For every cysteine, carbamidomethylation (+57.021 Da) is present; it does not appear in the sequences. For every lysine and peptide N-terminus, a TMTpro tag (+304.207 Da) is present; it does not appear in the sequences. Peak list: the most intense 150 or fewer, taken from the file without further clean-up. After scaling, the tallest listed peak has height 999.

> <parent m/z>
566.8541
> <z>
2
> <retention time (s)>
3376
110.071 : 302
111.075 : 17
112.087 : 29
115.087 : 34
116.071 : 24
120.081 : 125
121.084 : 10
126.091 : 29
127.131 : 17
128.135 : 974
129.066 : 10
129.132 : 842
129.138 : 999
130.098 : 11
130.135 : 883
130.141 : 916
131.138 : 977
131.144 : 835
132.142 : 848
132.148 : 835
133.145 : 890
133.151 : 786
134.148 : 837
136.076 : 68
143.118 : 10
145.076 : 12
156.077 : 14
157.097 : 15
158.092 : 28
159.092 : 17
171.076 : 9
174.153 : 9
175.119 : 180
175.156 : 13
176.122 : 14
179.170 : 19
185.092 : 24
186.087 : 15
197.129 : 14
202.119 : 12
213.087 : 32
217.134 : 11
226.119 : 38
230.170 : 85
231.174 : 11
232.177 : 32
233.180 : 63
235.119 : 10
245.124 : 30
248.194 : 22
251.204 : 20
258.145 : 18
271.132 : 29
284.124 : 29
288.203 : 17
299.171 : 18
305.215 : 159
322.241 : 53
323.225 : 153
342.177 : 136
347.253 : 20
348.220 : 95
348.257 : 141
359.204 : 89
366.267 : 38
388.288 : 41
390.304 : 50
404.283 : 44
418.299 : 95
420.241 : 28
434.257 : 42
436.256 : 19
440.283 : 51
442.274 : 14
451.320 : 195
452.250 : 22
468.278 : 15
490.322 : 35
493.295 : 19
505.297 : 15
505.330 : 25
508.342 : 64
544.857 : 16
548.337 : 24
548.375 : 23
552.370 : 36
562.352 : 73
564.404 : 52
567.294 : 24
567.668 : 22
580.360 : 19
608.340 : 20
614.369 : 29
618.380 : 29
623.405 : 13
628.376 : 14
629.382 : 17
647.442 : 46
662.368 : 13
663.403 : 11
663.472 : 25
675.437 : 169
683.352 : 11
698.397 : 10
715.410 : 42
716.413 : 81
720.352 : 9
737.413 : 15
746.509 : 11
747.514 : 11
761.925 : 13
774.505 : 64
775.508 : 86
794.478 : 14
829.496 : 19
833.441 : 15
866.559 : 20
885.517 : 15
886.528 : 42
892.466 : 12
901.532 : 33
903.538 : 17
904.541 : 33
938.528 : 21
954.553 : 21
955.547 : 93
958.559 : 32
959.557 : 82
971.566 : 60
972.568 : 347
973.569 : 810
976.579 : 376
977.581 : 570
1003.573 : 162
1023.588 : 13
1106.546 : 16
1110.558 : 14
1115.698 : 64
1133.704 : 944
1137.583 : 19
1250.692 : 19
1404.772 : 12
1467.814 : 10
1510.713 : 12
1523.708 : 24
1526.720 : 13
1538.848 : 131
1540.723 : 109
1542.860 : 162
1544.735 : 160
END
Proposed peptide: ISGLVPSR
Reliability: 90%
Modified residues: only the fixed ones | Elemental formula: C44[13C]7H90N12[15N]2O14 | Monoisotopic mass: 1131.6936 Da | Precursor mass error: -0.0 ppm | Intensity explained: 61% | Backbone bonds with an ion: 6 of 7 | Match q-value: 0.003 | Neutral mass: 1131.694 Da | Order taken from the database: P6-S7
Ions assigned:
- 112.09: Imm-R-NH3
- 127.13: tag reporter
- 128.14: tag reporter
- 129.13: tag reporter
- 129.14: tag reporter
- 130.14: tag reporter
- 130.14: tag reporter
- 131.14: tag reporter
- 131.14: tag reporter
- 132.14: tag reporter
- 132.15: tag reporter
- 133.15: tag reporter
- 133.15: tag reporter
- 134.15: tag reporter
- 158.09: y1-NH3
- 175.12: y1
- 176.12: y1 iso1
- 245.12: y2-NH3
- 305.22: tag ion
- 342.18: y3-NH3
- 359.20: y3
- 390.30: a1
- 418.30: b1
- 505.33: b2
- 562.35: b3
- 628.38: y6
- 647.44: a4
- 675.44: b4
- 715.41: y7
- 746.51: a5
- 774.51: b5

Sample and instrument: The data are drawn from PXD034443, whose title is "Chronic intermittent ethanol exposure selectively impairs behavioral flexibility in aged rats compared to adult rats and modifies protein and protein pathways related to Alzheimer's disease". Source organism: Rattus norvegicus. Sample details: material: hippocampus; time: aged (70 weeks old at start); tmt mix: ethanol gavage and water gavage rats; fraction: 13. Digestion of the proteins employed trypsin. Instrument | Q Exactive HF.